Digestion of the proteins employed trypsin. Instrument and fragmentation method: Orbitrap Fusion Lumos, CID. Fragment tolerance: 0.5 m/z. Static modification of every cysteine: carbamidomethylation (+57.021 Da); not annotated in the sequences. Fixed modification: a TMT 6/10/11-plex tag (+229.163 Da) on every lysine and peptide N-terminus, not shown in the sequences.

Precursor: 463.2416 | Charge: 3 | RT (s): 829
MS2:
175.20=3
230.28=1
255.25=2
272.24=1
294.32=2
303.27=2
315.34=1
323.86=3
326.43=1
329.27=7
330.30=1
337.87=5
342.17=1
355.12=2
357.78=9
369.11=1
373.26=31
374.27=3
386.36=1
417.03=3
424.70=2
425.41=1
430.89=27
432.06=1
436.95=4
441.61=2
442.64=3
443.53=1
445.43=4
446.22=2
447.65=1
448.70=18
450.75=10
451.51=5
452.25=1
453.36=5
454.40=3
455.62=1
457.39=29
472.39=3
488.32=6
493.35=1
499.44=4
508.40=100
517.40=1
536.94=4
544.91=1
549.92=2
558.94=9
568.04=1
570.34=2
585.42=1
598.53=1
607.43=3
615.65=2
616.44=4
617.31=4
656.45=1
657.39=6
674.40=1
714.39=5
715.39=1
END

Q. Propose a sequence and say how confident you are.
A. RGSGSPEDTPR
Confidence: 99%

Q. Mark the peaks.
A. {"y1": 175.20, "y3": 373.26, "y4": 488.32, "y6": 714.39, "y6++": 357.78, "b5++": 337.87, "b7++": 450.75, "b8++": 508.40, "b9++": 558.94, "b10++": 607.43, "b5-NH3": 657.39, "p-H2O+++": 457.39, "y3 isotope": 374.27, "y6 isotope": 715.39}

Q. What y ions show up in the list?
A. y1, y3, y4 and y6.